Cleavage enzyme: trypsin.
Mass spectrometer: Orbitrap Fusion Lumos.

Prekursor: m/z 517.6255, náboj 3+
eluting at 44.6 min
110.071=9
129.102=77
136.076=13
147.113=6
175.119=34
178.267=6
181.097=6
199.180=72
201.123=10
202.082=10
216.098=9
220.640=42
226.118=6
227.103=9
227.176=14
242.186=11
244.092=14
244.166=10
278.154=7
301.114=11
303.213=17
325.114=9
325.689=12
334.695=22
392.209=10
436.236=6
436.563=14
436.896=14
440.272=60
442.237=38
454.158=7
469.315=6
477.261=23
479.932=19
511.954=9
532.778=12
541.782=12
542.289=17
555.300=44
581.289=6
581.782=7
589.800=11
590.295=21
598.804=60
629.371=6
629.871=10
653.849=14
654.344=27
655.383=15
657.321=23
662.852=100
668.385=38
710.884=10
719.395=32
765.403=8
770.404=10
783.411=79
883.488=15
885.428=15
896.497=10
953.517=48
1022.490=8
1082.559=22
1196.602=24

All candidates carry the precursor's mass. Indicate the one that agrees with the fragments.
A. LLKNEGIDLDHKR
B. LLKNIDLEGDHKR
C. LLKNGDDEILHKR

The peptide is LLKNEGIDLDHKR (A).

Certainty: 99%
Fragment assignments: y11^2 662.852 | y6 783.411 | a2 199.180 | y3 440.272 | y10^2 598.804 | y8 953.517 | y4 555.300 | y3^2 220.640 | y5 668.385 | y11^3 442.237 | y1 175.119 | y12^2 719.395 | y11-NH3^2 654.344 | y10 1196.602 | y8^2 477.261 | y5^2 334.695 | y9 1082.559 | y10-NH3^2 590.295 | y12^3 479.932 | y2 303.213 | b6 655.383 | b8 883.488 | y11-H2O^2 653.849 | b2 227.176 | int. NE 244.092 | y9^2 541.782 | y9-H2O^2 532.778 | y5-H2O^2 325.689 | int. NEG 301.114 | y10-H2O^2 589.800 | int. LK 242.186 | y7 896.497 | y6^2 392.209 | y12-NH3^2 710.884 | int. NE-CO 216.098 | precursor-NH3^3 511.954 | immonium H 110.071 | y6-H2O 765.403 | y4^2 278.154 | b4 469.315